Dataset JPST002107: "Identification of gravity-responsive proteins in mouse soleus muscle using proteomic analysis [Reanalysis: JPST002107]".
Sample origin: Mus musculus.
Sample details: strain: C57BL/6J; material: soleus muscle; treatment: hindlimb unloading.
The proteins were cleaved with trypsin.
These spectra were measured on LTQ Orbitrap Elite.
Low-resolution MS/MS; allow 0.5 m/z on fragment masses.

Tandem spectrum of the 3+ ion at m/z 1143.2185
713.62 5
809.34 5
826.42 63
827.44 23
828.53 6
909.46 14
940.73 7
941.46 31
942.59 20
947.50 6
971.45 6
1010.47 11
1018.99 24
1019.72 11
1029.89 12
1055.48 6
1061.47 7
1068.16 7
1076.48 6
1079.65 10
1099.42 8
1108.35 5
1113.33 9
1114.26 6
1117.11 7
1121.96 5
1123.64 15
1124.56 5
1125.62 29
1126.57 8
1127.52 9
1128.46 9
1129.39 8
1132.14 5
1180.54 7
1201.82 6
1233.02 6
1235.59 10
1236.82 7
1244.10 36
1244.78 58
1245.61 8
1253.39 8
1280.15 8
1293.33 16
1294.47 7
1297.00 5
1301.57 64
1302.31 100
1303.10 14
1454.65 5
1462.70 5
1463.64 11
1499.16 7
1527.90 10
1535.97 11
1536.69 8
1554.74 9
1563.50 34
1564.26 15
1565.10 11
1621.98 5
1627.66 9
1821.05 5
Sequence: (cam)-IGIFSENEEVTDRAYTGREFDDLPLAEQR
Est. probability: 0.10
Alternatives: IGIFSE(cam)NEEVTDRAYTGREFDDLPLAEQR, 0.10; IGIFSENE(cam)EVTDRAYTGREFDDLPLAEQR, 0.10
The site of the modification is ambiguous.
Observed mass: 3426.634 Da
Fragment ions (best match): b22^2 1301.57; y7 826.42; b21^2 1244.10; b27^2 1563.50; y8 941.46; y17^2 1018.99; y7 isotope 827.44; y8 isotope 942.59; y26^3 1029.89; b25^2 1463.64; y17-NH3^2 or y17-H2O^2 1010.47; y13-H2O 1527.90; b28^2 1627.66; y19^2 1127.52; b19^2 1113.33; b8 947.50